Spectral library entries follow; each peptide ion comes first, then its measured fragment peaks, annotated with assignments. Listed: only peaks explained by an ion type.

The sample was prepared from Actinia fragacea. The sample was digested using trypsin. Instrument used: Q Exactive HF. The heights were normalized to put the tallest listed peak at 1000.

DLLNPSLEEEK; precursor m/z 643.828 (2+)
#1 129.1018 / 151 y1-H2O
#2 147.1119 / 107 y1
#3 185.0911 / 96 internal PS
#4 200.1385 / 91 internal LN-CO
#5 201.1223 / 876 a2
#6 212.1017 / 91 internal NP
#7 228.1330 / 291 internal LN
#8 229.1172 / 936 b2
#9 342.2004 / 189 b3
#10 416.2055 / 199 y7++
#11 534.2379 / 109 y4
#12 556.2576 / 96 internal PSLEE
#13 647.3226 / 108 y5
#14 734.3508 / 117 y6
#15 831.4041 / 1000 y7
#16 928.4159 / 86 y8-NH3
#17 945.4453 / 364 y8
#18 1058.5315 / 122 y9
How sure: high, 99%